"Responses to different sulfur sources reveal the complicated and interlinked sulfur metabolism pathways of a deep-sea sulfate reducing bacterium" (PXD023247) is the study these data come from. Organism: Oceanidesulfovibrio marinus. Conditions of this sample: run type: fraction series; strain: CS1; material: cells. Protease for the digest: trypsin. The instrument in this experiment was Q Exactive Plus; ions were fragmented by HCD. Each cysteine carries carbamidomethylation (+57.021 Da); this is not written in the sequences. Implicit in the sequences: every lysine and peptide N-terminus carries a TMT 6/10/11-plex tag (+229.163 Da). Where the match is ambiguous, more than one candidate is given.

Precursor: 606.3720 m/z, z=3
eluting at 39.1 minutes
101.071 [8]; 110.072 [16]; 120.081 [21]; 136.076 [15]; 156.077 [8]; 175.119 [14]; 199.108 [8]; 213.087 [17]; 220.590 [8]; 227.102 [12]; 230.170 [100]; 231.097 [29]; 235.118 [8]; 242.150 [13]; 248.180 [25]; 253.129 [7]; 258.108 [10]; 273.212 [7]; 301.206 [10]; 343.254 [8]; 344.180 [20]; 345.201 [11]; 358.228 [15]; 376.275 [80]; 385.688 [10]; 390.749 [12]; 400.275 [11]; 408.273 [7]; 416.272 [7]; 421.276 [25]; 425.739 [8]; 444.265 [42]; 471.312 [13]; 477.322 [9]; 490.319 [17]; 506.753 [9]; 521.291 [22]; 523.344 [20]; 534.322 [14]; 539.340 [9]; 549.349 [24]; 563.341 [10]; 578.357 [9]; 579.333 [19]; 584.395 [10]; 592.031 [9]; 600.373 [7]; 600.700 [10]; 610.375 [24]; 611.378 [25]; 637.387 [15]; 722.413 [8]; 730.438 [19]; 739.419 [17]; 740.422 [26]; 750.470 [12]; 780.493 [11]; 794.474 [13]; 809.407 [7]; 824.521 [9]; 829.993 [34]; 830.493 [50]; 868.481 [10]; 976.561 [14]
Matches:
1. QLLTRPELFNK (0.99)
Monoisotopic mass: 1816.0976 Da; Mass error: -1.9 ppm; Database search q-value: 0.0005; Protein: Glycolate oxidase iron-sulfur subunit (DQK91_10495, A0A6P1ZFR7); Position in protein: 115-125; Taxon: Oceanidesulfovibrio marinus; Order not shown by the fragments: T4-R5, P6-E7
Labelled peaks: 230.170 = intact tag | 376.275 = y1 | 421.276 = b5++ | 120.081 = imm F | 730.438 = y10++ | 490.319 = y2 | 358.228 = b1 | 637.387 = y3 | 976.561 = y6 | 534.322 = b7++ | 471.312 = b2 | 750.470 = y4 | 584.395 = b3 | 600.700 = precursor-NH3+++ | 824.521 = b5-NH3 | 101.071 = imm Q | 600.373 = precursor-H2O+++